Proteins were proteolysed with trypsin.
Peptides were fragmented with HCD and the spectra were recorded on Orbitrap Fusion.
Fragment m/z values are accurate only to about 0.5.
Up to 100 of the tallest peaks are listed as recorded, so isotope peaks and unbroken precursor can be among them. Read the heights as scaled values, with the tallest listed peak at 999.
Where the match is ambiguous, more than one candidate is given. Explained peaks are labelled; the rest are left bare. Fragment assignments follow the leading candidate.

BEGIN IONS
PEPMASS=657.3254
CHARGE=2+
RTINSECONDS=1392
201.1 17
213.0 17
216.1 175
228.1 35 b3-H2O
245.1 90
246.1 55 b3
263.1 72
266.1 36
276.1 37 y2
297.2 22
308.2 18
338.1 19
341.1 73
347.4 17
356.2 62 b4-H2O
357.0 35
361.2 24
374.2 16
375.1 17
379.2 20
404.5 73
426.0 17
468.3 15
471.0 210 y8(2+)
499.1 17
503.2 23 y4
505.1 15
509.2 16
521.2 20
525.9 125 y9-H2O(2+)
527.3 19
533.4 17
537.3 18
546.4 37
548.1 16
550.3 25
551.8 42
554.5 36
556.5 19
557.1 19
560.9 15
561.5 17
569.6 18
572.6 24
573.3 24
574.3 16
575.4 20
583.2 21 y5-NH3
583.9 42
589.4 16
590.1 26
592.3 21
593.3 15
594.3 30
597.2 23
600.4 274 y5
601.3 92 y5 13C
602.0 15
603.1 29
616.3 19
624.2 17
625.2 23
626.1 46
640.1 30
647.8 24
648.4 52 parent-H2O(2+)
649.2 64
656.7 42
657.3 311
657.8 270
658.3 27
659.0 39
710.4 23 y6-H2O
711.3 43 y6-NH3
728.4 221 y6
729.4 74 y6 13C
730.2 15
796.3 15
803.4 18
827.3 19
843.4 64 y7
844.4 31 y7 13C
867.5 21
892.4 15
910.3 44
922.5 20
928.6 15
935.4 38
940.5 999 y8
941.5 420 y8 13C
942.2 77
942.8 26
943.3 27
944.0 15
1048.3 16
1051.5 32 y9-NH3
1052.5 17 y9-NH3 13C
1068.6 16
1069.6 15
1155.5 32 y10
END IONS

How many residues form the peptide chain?
It contains 12 residues.

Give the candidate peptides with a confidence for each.
SASQPDQPVQTR
Match confidence: very strong

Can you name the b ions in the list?
b3.

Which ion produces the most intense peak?
m/z 940.5, ion y8, the last 8 residues (PDQPVQTR), charge 1+.